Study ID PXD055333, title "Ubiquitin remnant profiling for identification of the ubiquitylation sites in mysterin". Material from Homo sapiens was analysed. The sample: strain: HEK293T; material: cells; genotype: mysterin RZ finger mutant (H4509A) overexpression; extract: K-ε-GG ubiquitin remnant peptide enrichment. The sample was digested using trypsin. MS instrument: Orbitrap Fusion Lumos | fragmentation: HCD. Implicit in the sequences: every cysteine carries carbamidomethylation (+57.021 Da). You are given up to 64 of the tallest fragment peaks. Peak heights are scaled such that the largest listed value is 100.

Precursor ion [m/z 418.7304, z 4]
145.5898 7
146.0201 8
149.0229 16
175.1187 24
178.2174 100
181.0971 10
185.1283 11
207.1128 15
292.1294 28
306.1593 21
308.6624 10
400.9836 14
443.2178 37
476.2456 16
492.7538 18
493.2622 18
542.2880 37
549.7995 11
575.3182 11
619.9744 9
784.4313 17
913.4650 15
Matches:
- LAYQVLAEK(gg)VHMR (prob. 0.99)
Modified residues: a diglycine remnant of ubiquitin on K9 | Elemental formula: C74H122N22O20S | Theoretical neutral mass: 1670.8926 Da | Precursor error: -0.1 ppm | Matched intensity: 52% | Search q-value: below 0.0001 | Protein: Condensin complex subunit 3 (NCAPG, Q9BPX3) | Residues: 227-239 | Taxon: Homo sapiens
Peak annotations:
145.5898 7 ?
146.0201 8 ?
149.0229 16 ?
175.1187 24 y1+
178.2174 100 ?
181.0971 10 ?
185.1283 11 b2+
207.1128 15 ?
292.1294 28 int. YQ
306.1593 21 y2+
308.6624 10 ?
400.9836 14 ?
443.2178 37 y3+
476.2456 16 b4+
492.7538 18 y7++
493.2622 18 ?
542.2880 37 y4+
549.7995 11 ?
575.3182 11 b5+
619.9744 9 ?
784.4313 17 y5+
913.4650 15 y6+